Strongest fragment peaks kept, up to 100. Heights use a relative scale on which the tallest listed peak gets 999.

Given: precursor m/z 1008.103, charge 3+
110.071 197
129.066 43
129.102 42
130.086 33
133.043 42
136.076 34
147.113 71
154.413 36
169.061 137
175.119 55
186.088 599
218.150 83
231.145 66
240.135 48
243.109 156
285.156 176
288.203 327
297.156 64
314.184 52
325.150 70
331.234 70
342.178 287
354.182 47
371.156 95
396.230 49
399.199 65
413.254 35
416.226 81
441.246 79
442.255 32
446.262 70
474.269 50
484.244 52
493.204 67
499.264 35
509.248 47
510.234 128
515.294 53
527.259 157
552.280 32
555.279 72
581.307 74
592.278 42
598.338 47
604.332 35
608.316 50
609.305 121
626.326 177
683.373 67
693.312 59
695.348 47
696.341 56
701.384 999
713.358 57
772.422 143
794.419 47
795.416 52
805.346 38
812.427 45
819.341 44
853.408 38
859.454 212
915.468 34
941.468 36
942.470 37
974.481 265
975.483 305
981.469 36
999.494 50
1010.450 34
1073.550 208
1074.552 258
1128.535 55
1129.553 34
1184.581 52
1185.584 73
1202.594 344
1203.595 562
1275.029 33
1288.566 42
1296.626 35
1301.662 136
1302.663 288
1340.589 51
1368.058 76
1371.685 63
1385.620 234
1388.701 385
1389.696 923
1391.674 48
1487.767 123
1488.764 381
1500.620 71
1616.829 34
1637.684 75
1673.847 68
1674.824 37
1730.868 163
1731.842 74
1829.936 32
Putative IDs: {"GYC[Carbamidomethyl]NRYPVC[Carbamidomethyl]VAC[Carbamidomethyl]HPC[Carbamidomethyl]FQTYDADLR": "good, 90%"}
Mods: carbamidomethylation on C3, carbamidomethylation on C9, carbamidomethylation on C12 and carbamidomethylation on C15 | Chemical formula: C129H188N38O39S4 | Theoretical neutral mass: 3021.2779 Da | Matched intensity: 13% | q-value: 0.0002 | Species: Homo sapiens | Order taken from the database: G1-V8, C9-A11, T18-D20, A21-D22
Interpreted peaks: 110.07 immonium H, 133.04 immonium C(cam), 136.08 immonium Y, 175.12 y1, 288.20 y2, 474.27 y4, 693.31 y11^2, 819.34 b13^2, 853.41 y7, 981.47 y8, 1010.45 b8, 1128.54 y9, 1275.03 b20^2, 1288.57 y10, 1340.59 b11, 1368.06 b22^2, 1385.62 y11, 1500.62 b12, 1637.68 b13

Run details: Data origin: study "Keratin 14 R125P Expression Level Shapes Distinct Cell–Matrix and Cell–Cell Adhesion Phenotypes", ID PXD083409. organism=Homo sapiens. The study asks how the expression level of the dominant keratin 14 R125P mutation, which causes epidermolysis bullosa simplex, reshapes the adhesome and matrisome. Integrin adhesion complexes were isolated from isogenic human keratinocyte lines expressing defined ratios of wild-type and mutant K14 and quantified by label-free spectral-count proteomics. Recorded for this sample: material: integrin adhesion complexes from keratinocytes; time: 72 h culture; extract: DTBP-crosslinked integrin adhesion complex isolation, in-gel trypsin digestion. For digestion, trypsin was used. The mass spectrometer used for acquisition was Q Exactive HF.